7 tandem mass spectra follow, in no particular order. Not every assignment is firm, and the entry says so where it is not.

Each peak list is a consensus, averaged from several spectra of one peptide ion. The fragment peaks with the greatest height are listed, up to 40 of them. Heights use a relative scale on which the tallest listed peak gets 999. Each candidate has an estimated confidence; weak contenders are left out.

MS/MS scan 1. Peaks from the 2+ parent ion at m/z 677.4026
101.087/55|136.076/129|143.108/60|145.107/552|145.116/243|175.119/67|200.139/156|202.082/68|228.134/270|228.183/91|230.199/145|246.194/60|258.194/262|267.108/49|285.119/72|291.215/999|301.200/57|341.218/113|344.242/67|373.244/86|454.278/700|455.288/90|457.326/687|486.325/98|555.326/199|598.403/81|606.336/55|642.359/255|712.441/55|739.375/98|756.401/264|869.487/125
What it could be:
1. (itraq4)-LNLINSTYK(itraq4), 0.99
Mods: an iTRAQ 4-plex tag on the N-terminus and an iTRAQ 4-plex tag on K9 | Backbone bonds with an ion: 7 of 8
Annotated peaks:
101.087/55 [n/a]|136.076/129 [Y immonium]|143.108/60 [n/a]|145.107/552 [cleaved tag]|145.116/243 [n/a]|175.119/67 [n/a]|200.139/156 [internal-NL-CO]|202.082/68 [internal-NS]|228.134/270 [internal-NL]|228.183/91 [n/a]|230.199/145 [a1]|246.194/60 [n/a]|258.194/262 [b1]|267.108/49 [n/a]|285.119/72 [n/a]|291.215/999 [y1]|301.200/57 [n/a]|341.218/113 [internal-NLI]|344.242/67 [a2]|373.244/86 [n/a]|454.278/700 [y2]|455.288/90 [y2 13C]|457.326/687 [a3]|486.325/98 [n/a]|555.326/199 [y3]|598.403/81 [b4]|606.336/55 [n/a]|642.359/255 [y4]|712.441/55 [b5]|739.375/98 [y5-NH3]|756.401/264 [y5]|869.487/125 [y6]

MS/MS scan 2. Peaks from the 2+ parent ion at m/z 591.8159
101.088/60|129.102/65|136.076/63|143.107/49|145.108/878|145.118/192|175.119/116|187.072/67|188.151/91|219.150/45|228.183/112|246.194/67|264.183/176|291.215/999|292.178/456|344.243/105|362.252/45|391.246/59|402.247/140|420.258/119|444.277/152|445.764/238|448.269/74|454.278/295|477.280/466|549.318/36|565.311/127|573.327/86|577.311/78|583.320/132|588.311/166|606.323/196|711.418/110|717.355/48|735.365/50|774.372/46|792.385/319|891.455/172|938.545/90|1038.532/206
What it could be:
1. (itraq4)-FVGEEGEK(itraq4), 0.99
Mods: an iTRAQ 4-plex tag on the N-terminus and an iTRAQ 4-plex tag on K8 | Backbone bonds with an ion: 7 of 7
Annotated peaks:
101.088/60 [n/a]|129.102/65 [n/a]|136.076/63 [n/a]|143.107/49 [n/a]|145.108/878 [cleaved tag]|145.118/192 [n/a]|175.119/116 [n/a]|187.072/67 [internal-GE]|188.151/91 [n/a]|219.150/45 [n/a]|228.183/112 [n/a]|246.194/67 [n/a]|264.183/176 [a1]|291.215/999 [y1]|292.178/456 [b1]|344.243/105 [n/a]|362.252/45 [n/a]|391.246/59 [b2]|402.247/140 [y2-H2O]|420.258/119 [y2]|444.277/152 [n/a]|445.764/238 [n/a]|448.269/74 [b3]|454.278/295 [n/a]|477.280/466 [y3]|549.318/36 [a4]|565.311/127 [n/a]|573.327/86 [n/a]|577.311/78 [b4]|583.320/132 [n/a]|588.311/166 [y4-H2O]|606.323/196 [y4]|711.418/110 [n/a]|717.355/48 [y5-H2O]|735.365/50 [y5]|774.372/46 [y6-H2O]|792.385/319 [y6]|891.455/172 [y7]|938.545/90 [n/a]|1038.532/206 [n/a]

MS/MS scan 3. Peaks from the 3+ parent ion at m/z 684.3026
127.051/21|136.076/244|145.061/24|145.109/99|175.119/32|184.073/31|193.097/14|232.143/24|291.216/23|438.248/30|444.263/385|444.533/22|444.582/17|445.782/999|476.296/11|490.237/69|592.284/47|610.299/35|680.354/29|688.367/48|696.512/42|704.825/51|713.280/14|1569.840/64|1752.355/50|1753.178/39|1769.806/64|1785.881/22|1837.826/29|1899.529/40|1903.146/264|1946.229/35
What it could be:
1. (itraq4)-SSFGSSGSGYGGGGGSGAGSGNR, 0.60
Annotated peaks:
127.051/21 [n/a]|136.076/244 [Y immonium]|145.061/24 [n/a]|145.109/99 [cleaved tag]|175.119/32 [y1]|184.073/31 [n/a]|193.097/14 [n/a]|232.143/24 [b1]|291.216/23 [n/a]|438.248/30 [a3]|444.263/385 [n/a]|444.533/22 [n/a]|444.582/17 [n/a]|445.782/999 [n/a]|476.296/11 [n/a]|490.237/69 [y5]|592.284/47 [b5-H2O]|610.299/35 [b5]|680.354/29 [n/a]|688.367/48 [n/a]|696.512/42 [n/a]|704.825/51 [n/a]|713.280/14 [n/a]|1569.840/64 [n/a]|1752.355/50 [n/a]|1753.178/39 [n/a]|1769.806/64 [n/a]|1785.881/22 [n/a]|1837.826/29 [n/a]|1899.529/40 [n/a]|1903.146/264 [n/a]|1946.229/35 [n/a]

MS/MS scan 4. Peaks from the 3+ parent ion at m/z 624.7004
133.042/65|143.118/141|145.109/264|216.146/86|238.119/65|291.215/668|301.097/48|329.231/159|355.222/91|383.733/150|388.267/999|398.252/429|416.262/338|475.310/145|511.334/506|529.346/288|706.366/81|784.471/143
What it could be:
1. (itraq4)-ALSLPTGLGIVC(cam)ASPK(itraq4), 0.99
Mods: an iTRAQ 4-plex tag on the N-terminus, carbamidomethylation on C12 and an iTRAQ 4-plex tag on K16 | Backbone bonds with an ion: 8 of 15
Annotated peaks:
133.042/65 [C(cam) immonium]|143.118/141 [n/a]|145.109/264 [cleaved tag]|216.146/86 [b1]|238.119/65 [n/a]|291.215/668 [y1]|301.097/48 [n/a]|329.231/159 [b2]|355.222/91 [n/a]|383.733/150 [n/a]|388.267/999 [y2]|398.252/429 [b3-H2O]|416.262/338 [b3]|475.310/145 [n/a]|511.334/506 [b4-H2O]|529.346/288 [b4]|706.366/81 [y5]|784.471/143 [b7]

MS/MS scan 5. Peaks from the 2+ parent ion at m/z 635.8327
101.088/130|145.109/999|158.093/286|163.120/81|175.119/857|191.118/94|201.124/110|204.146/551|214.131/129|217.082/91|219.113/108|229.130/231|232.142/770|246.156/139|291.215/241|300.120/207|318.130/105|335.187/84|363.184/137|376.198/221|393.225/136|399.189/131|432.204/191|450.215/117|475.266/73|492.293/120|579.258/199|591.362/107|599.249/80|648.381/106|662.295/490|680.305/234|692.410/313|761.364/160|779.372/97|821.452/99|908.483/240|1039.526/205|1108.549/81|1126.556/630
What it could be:
1. (itraq4)-SMSETVVFAR, 0.99
Mods: an iTRAQ 4-plex tag on the N-terminus | Backbone bonds with an ion: 9 of 9
Annotated peaks:
101.088/130 [n/a]|145.109/999 [cleaved tag]|158.093/286 [y1-NH3]|163.120/81 [n/a]|175.119/857 [y1]|191.118/94 [internal-FA-CO]|201.124/110 [internal-TV]|204.146/551 [a1]|214.131/129 [n/a]|217.082/91 [internal-SE]|219.113/108 [internal-FA]|229.130/231 [y2-NH3]|232.142/770 [b1]|246.156/139 [y2]|291.215/241 [n/a]|300.120/207 [internal-SET-H2O]|318.130/105 [internal-SET]|335.187/84 [a2]|363.184/137 [b2]|376.198/221 [y3-NH3]|393.225/136 [y3]|399.189/131 [n/a]|432.204/191 [b3-H2O]|450.215/117 [b3]|475.266/73 [y4-NH3]|492.293/120 [y4]|579.258/199 [b4]|591.362/107 [y5]|599.249/80 [n/a]|648.381/106 [n/a]|662.295/490 [b5-H2O]|680.305/234 [b5]|692.410/313 [y6]|761.364/160 [b6-H2O]|779.372/97 [b6]|821.452/99 [y7]|908.483/240 [y8]|1039.526/205 [y9]|1108.549/81 [n/a]|1126.556/630 [n/a]

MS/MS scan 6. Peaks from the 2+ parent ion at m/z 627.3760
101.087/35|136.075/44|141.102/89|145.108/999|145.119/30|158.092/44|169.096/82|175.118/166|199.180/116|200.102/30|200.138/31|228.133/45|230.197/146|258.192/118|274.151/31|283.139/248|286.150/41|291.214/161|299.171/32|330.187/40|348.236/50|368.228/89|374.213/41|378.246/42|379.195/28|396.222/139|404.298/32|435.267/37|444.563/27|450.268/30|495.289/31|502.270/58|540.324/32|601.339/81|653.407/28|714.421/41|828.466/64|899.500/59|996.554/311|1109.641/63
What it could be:
1. (itraq4)-LPANLVQAQR, 0.99
Mods: an iTRAQ 4-plex tag on the N-terminus | Backbone bonds with an ion: 8 of 9
Annotated peaks:
101.087/35 [n/a]|136.075/44 [n/a]|141.102/89 [n/a]|145.108/999 [cleaved tag]|145.119/30 [n/a]|158.092/44 [y1-NH3]|169.096/82 [n/a]|175.118/166 [y1]|199.180/116 [n/a]|200.102/30 [n/a]|200.138/31 [n/a]|228.133/45 [n/a]|230.197/146 [a1]|258.192/118 [b1]|274.151/31 [n/a]|283.139/248 [internal-PAN]|286.150/41 [y2-NH3]|291.214/161 [n/a]|299.171/32 [internal-ANL]|330.187/40 [n/a]|348.236/50 [n/a]|368.228/89 [n/a]|374.213/41 [y3]|378.246/42 [n/a]|379.195/28 [n/a]|396.222/139 [internal-PANL]|404.298/32 [n/a]|435.267/37 [n/a]|444.563/27 [n/a]|450.268/30 [n/a]|495.289/31 [internal-PANLV]|502.270/58 [y4]|540.324/32 [b4]|601.339/81 [y5]|653.407/28 [b5]|714.421/41 [y6]|828.466/64 [y7]|899.500/59 [y8]|996.554/311 [y9]|1109.641/63 [n/a]

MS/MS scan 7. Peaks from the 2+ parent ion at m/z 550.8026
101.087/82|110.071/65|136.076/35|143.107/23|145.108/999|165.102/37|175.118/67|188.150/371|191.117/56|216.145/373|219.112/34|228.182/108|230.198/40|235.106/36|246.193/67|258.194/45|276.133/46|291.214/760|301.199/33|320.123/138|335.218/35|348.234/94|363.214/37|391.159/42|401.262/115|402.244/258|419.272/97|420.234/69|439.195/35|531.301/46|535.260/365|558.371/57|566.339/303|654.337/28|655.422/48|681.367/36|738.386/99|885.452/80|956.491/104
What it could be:
1. (itraq4)-AFGDFQK(itraq4), 0.70
2. (itraq4)-AFGN(deam)FQK(itraq4), 0.20
The evidence is split between these peptides.
Annotated peaks for the leading candidate:
101.087/82 [n/a]|110.071/65 [n/a]|136.076/35 [n/a]|143.107/23 [n/a]|145.108/999 [cleaved tag]|165.102/37 [n/a]|175.118/67 [n/a]|188.150/371 [a1]|191.117/56 [n/a]|216.145/373 [b1]|219.112/34 [n/a]|228.182/108 [n/a]|230.198/40 [n/a]|235.106/36 [n/a]|246.193/67 [n/a]|258.194/45 [n/a]|276.133/46 [internal-FQ]|291.214/760 [y1]|301.199/33 [n/a]|320.123/138 [internal-FGD]|335.218/35 [a2]|348.234/94 [n/a]|363.214/37 [b2]|391.159/42 [internal-DFQ]|401.262/115 [y2-H2O]|402.244/258 [y2-NH3]|419.272/97 [y2]|420.234/69 [b3]|439.195/35 [n/a]|531.301/46 [n/a]|535.260/365 [b4]|558.371/57 [n/a]|566.339/303 [y3]|654.337/28 [n/a]|655.422/48 [n/a]|681.367/36 [y4]|738.386/99 [y5]|885.452/80 [y6]|956.491/104 [n/a]

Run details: The sample material stems from Arabidopsis thaliana. Note that fragmentation was by HCD.